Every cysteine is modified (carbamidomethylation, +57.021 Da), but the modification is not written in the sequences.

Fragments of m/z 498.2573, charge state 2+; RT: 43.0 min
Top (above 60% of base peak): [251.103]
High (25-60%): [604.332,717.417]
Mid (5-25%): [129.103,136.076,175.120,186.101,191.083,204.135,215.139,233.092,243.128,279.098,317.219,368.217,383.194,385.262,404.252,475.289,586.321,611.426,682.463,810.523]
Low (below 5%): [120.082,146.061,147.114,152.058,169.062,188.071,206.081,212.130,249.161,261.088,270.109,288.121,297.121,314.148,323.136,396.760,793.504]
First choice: DYLEASLGK, almost certain, 99%
Modifications: none; Chemical formula: C44H70N10O16; Theoretical neutral mass: 994.4971 Da; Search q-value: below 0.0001; Species: Brucella abortus; Order taken from the database: D1-Y2
Annotation: y1-H2O (129.103), immonium Y (136.076), y1 (147.114), y2 (204.135), a2 (251.103), b2-H2O (261.088), int EAS-H2O (270.109), b2 (279.098), int EAS (288.121), y3 (317.219), y4 (404.252), y5 (475.289), y6-H2O (586.321), y6 (604.332), y7 (717.417)

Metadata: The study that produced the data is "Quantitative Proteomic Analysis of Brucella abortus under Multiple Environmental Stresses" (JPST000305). Sample: Brucella abortus. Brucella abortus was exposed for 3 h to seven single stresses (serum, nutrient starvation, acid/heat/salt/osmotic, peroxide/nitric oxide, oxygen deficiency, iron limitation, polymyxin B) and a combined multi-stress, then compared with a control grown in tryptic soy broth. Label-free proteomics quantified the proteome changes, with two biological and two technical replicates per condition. Conditions of this sample: strain: 104-M; material: cells. Proteins were cut into peptides with trypsin. Measured on Q Exactive.